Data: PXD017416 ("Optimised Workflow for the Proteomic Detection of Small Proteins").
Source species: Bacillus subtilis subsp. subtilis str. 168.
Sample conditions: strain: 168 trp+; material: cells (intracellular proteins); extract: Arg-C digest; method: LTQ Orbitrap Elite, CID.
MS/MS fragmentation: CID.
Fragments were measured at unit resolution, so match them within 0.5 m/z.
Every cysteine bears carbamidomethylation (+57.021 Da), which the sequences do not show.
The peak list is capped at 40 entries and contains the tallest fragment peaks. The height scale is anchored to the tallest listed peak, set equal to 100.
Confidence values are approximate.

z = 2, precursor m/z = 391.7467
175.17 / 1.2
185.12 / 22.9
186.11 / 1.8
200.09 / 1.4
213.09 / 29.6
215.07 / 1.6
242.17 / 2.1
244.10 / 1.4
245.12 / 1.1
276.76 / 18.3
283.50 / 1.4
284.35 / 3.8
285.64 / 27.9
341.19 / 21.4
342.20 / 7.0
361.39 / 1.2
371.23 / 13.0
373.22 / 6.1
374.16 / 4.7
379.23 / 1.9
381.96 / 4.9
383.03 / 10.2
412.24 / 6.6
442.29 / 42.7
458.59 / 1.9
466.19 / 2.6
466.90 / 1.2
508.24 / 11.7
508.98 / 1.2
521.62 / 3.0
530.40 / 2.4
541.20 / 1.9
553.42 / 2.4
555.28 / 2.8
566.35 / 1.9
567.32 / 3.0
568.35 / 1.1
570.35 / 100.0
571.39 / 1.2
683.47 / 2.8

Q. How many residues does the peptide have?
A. 7 residues.

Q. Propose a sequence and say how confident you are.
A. VLQAPVR
Chance of being right: 99%
Other candidates: n/a

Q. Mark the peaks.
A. y3 371.23 | y4 442.29 | y5 570.35 | y5++ 285.64 | y6 683.47 | b2 213.09 | b3 341.19 | b4 412.24 | y5-NH3 553.42 | a2 185.12 | precursor-H2O++ 383.03 | y5 M+1 571.39

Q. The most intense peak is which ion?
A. m/z 570.35 is identified as y5, representing the last 5 residues (QAPVR), charge 1+.

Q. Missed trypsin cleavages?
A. No, none.

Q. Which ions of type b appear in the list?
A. b2, b3 and b4.

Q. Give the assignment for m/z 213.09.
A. m/z 213.09 = b2; the first 2 residues (VL), charge 1+.